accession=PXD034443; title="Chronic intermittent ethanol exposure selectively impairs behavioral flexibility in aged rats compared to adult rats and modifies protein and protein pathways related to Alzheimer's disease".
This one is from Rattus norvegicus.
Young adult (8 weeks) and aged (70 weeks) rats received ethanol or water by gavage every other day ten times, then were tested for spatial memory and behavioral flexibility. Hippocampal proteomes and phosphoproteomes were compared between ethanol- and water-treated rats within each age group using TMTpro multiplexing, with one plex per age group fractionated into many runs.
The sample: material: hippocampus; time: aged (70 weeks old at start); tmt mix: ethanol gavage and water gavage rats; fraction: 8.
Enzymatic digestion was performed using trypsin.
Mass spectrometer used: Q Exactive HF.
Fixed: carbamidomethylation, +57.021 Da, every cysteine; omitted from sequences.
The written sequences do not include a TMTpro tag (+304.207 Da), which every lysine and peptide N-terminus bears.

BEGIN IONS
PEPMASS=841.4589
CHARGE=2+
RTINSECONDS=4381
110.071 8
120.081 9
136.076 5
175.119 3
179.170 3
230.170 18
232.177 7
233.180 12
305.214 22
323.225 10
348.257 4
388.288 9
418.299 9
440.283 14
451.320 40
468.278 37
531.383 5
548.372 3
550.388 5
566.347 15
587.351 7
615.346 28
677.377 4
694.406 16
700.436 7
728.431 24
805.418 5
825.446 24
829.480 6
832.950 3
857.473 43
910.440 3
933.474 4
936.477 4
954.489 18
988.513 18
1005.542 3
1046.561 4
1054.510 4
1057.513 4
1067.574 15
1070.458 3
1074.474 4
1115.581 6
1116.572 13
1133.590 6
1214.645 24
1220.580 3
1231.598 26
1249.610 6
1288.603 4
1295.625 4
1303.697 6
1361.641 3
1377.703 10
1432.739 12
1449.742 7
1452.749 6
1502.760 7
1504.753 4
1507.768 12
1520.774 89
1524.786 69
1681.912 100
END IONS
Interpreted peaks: y1 451.32; y2 566.35; y3 694.41; y4 825.45; y5 954.49; y6 1067.57; y7 1214.65; b1 468.28; b2 615.35; b3 728.43; b4 857.47; b5 988.51; b6 1116.57; b7 1231.60; y3-NH3 677.38; y5-H2O 936.48; a1 440.28; a2 587.35; a3 700.44; a4 829.48; prec-NH3++ 832.95; prec 1681.91; imm. F 120.08; imm. Y 136.08; cleaved tag 305.21
Candidate peptides:
  YFLEMQDK [0.99]
Modifications: only the fixed ones | Explained intensity: 58% | Bond coverage: 7 of 7 | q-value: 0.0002 | Neutral mass: 1680.903 Da | Residues the ladder does not order: none